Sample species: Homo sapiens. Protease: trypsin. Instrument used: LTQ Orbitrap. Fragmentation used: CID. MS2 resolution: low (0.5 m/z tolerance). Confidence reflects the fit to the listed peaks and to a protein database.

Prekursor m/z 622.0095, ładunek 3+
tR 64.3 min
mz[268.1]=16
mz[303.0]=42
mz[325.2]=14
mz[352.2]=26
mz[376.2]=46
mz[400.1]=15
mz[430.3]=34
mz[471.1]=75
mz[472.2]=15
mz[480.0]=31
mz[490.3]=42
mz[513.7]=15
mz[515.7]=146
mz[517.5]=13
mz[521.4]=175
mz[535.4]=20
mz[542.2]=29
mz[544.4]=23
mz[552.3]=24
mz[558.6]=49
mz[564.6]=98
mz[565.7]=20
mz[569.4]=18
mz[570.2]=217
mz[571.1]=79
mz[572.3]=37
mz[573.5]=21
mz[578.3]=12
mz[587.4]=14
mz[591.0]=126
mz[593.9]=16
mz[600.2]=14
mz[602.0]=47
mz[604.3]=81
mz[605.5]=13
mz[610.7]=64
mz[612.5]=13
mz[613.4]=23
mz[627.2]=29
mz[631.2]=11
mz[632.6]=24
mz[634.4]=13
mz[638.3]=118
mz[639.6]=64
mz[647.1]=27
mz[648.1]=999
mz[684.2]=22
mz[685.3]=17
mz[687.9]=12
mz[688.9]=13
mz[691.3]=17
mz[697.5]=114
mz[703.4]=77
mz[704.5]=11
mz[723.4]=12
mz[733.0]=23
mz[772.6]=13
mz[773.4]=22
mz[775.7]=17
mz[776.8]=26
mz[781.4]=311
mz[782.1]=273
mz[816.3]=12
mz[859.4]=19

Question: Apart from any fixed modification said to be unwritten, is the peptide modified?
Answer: Modified: yes (acetylation on the N-terminus and a TMT 6/10/11-plex tag on K16).

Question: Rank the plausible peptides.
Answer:
  [+42.0106]-MEPAVGGPGPLIVNNK[+229.1629] | high

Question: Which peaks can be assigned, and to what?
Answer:
376.2,y1
490.3,y2
604.3,y3
703.4,y4
352.2,y4++
591.0,y9++
648.1,y11++
697.5,y12++
733.0,y13++
303.0,b2
471.1,b4
570.2,b5
627.2,b6
684.2,b7
515.7,b11-H2O++
781.4,b8 or y14++
472.2,b4 isotope
571.1,b5 isotope
605.5,y3 isotope
704.5,y4 isotope

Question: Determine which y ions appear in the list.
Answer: y1, y2, y3, y4, y9, y11, y12 and y13.

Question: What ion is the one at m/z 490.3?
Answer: The peak at m/z 490.3 comes from y2, that is, the last 2 residues (NK), charge 1+.

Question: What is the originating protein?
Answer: Striatin-interacting protein 1 (STRIP1, Q5VSL9), residues 1 to 16.

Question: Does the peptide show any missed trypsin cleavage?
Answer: No site was missed.